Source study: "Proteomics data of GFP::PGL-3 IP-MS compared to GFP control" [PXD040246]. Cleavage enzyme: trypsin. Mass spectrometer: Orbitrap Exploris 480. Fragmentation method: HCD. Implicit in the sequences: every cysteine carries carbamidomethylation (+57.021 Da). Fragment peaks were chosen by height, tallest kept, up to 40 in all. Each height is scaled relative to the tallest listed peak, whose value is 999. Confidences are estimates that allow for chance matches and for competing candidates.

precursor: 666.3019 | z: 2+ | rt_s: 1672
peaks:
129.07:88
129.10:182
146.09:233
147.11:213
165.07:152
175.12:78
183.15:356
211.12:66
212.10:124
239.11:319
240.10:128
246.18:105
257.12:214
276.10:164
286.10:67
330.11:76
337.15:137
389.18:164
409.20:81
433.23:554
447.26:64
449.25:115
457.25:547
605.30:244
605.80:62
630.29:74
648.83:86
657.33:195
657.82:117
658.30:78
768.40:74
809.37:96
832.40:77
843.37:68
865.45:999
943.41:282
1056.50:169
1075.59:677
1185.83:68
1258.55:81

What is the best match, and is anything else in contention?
{"M[Oxidation]QISDMYSNVK": "99%"}

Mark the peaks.
ion	m/z
y1-18	129.10
y1	147.11
b2-64	212.10
y2	246.18
b2	276.10
b3	389.18
y4	447.26
y8	943.41
y9	1056.50

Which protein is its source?
Tyramine beta-hydroxylase (tbh-1, Q9XTQ6), residues 573 to 583.

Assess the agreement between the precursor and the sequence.
Calculation gives m/z 666.3021, hence an error of -0.4 ppm.

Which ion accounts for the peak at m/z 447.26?
Assignment for m/z 447.26: y4, i.e. the last 4 residues (SNVK), charge 1+.

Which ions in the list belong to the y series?
y1, y2, y4, y8 and y9.